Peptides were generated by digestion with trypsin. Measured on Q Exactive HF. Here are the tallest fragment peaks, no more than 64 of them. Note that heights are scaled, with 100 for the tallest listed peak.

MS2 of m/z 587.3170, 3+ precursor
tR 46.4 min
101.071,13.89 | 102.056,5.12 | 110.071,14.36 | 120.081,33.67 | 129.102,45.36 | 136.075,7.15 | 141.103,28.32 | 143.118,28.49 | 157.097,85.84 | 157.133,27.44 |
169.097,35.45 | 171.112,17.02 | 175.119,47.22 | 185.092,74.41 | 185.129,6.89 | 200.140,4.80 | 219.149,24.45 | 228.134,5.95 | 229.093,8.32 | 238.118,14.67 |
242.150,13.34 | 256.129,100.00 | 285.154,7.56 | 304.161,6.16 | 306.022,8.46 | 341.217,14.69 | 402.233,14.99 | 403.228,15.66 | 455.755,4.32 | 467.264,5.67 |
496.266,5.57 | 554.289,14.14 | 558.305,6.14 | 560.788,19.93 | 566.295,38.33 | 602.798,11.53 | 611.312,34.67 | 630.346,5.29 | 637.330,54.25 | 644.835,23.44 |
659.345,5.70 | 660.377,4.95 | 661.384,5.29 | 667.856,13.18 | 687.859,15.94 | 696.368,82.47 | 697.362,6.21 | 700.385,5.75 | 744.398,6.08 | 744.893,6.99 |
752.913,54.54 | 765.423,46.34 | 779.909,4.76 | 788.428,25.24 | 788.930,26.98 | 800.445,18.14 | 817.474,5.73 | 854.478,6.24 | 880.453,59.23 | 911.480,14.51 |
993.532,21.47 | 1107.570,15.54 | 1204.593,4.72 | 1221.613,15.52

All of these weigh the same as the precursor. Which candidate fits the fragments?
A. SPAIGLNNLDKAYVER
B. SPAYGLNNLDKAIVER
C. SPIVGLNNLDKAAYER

Which one? A, SPAIGLNNLDKAYVER.

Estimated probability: 99%
Identified fragments:
E immonium: 102.056
Y immonium: 136.075
int PA-CO: 141.103
int IG-CO: 143.118
a2: 157.097
int AI-CO: 157.133
int PA: 169.097
int IG: 171.112
y1: 175.119
b2: 185.092
int AI: 185.129
int KA: 200.140
a3: 228.134
int NN: 229.093
b3-H2O: 238.118
int AIG: 242.150
b3: 256.129
int GLN: 285.154
y2: 304.161
y3: 403.228
y9(2+): 554.289
y15(3+): 558.305
y4: 566.295
y10-NH3(2+): 602.798
y10(2+): 611.312
y5: 637.330
y11-NH3(2+): 659.345
y11(2+): 667.856
y12-NH3(2+): 687.859
y12(2+): 696.368
y13-NH3(2+): 744.398
y13(2+): 752.913
y6: 765.423
y14-NH3(2+): 779.909
y14(2+): 788.428
y14(2+)+i: 788.930
y7: 880.453
y8: 993.532
y9: 1107.570
y10-NH3: 1204.593
y10: 1221.613